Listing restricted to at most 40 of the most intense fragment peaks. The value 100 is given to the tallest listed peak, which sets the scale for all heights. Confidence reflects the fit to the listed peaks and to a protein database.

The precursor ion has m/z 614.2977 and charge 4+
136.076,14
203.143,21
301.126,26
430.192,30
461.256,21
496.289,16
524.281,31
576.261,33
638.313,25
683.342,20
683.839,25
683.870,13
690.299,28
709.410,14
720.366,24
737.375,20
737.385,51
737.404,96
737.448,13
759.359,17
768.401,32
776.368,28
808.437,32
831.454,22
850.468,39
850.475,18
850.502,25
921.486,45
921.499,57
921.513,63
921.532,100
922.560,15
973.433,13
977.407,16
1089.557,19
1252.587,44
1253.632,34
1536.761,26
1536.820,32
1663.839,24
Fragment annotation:
776.368: y6
1252.587: y10
768.401: y13 2+ +GLI
1663.839: y14 +Q
301.126: b2 +HY
576.261: b4 +FQ
690.299: b5 +N
683.342: b11 2+
973.433: y8-NH3
430.192: b3-H2O
136.076: imm Y
683.839: b11 2+ iso1
Candidate: HYFQNTQGLIYVVDSNDRER
Reliability: 90%
Molecular formula: C107H160N32O35; Intensity explained: 26%; Cleavages seen: 8 of 19; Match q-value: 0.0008

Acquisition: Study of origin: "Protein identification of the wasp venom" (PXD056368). Experimental condition: organism: Vespa mandarinia; material: venom sac (female wasp); extract: acetone-precipitated protein, SDS-PAGE in-gel tryptic digest. The protease here was trypsin. The instrument used was TripleTOF 5600+.